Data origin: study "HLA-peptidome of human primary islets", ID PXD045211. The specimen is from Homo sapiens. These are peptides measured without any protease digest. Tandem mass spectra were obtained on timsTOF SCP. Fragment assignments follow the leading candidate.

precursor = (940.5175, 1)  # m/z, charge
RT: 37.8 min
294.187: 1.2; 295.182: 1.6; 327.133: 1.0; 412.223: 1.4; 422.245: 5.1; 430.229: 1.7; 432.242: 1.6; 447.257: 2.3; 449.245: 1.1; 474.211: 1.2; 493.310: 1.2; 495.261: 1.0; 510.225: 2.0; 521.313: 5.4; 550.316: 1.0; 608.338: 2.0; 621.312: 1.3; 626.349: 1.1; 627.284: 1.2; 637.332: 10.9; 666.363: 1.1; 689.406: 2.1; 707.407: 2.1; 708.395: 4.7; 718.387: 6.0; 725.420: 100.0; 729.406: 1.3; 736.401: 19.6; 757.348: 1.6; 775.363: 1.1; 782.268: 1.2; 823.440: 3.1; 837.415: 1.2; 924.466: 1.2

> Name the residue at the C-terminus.
V = valine.

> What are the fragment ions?
432.24 (y4) | 725.42 (y7 +PPV) | 637.33 (b6) | 736.40 (b7 +V) | 823.44 (b8 +S) | 707.41 (y7-H2O) | 708.40 (y7-NH3) | 718.39 (b7-H2O) | 294.19 (internal PPV) | 422.25 (internal QPPV) | 521.31 (internal PPVQV) | 608.34 (internal PPVQVS)

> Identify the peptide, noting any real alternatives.
SQPPVQVSV
Probability: 98%

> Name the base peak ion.
For m/z 725.420, the assignment is y7: the last 7 residues (PPVQVSV), charge 1+.

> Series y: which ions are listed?
y4 and y7.

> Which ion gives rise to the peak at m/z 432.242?
The ion y4 accounts for m/z 432.242: the last 4 residues (QVSV), charge 1+.